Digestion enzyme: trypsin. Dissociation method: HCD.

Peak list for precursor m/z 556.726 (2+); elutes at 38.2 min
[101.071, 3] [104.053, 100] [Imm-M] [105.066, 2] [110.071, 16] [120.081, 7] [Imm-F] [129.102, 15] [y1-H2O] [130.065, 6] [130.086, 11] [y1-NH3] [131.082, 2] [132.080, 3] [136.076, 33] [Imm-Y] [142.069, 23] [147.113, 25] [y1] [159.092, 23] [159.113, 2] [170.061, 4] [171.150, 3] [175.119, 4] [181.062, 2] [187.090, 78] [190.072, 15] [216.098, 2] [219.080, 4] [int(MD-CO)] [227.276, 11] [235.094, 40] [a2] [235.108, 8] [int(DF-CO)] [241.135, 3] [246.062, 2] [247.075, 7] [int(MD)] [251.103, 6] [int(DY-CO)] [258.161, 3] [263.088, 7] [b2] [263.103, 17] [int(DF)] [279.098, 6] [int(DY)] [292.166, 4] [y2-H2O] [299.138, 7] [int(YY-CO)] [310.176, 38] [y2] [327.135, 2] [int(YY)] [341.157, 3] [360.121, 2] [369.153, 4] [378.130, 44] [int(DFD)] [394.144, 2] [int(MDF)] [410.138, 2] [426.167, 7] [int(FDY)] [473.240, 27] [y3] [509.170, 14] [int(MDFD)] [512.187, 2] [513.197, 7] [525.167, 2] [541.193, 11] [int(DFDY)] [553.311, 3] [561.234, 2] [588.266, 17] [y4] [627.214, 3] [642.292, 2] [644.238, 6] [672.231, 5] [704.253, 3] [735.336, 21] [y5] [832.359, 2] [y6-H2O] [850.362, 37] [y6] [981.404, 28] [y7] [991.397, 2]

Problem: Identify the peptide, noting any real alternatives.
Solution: {"MMDFDYYK": "99%"}

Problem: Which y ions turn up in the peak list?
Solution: y1, y2, y3, y4, y5, y6 and y7.

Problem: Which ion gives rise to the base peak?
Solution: The peak at m/z 104.053 belongs to Imm-M, i.e. the immonium ion of methionine.

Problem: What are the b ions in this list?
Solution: b2.